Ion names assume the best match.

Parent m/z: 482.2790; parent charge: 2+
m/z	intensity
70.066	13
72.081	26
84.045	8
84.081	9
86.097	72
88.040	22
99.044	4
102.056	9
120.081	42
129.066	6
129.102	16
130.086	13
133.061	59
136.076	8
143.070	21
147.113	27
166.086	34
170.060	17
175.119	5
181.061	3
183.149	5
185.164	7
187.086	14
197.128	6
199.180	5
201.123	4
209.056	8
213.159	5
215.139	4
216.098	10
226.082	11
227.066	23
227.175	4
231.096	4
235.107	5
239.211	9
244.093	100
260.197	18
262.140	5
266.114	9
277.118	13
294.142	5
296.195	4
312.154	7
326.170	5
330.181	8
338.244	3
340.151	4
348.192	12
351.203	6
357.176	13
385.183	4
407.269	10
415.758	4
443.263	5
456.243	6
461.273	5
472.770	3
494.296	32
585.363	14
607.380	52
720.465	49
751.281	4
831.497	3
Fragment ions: {"y1 +K": 147.113, "y2 +L": 260.197, "y3 +F": 407.269, "y4 +S": 494.296, "y5 +L": 607.380, "y6 +I": 720.465, "b2 +DQ": 244.093, "b3 +I": 357.176, "y1-H2O": 129.102, "y1-NH3": 130.086, "y7-NH3": 831.497, "y7-H2O(2+)": 415.758, "b2-H2O": 226.082, "b2-NH3": 227.066, "b3-NH3": 340.151, "a1": 88.040, "a2": 216.098, "int(IL-CO)": 199.180, "int(LS)": 201.123, "int(IL)": 227.175, "int(SF)": 235.107, "int(LSF-H2O)": 330.181, "int(LSF)": 348.192, "int(ILSF)": 461.273, "Imm-Q-NH3": 84.045, "Imm-K-NH3": 84.081, "Imm-L/I": 86.097, "Imm-F": 120.081}
Rank 1: DQILSFLK
ID confidence: 0.99
Modifications: none | Precursor error: -0.2 ppm | Bond coverage: 6 of 7 | Neutral mass: 962.543 Da

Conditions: Organism: Arabidopsis thaliana. The sample: strain: Col-0; material: root; treatment: biotin 150 µM, 1 h; extract: streptavidin pull-down of biotinylated proteins. Cleavage enzyme: trypsin. These spectra were measured on Q Exactive HF. The software merged each recognised isotope cluster into one peak at charge 1.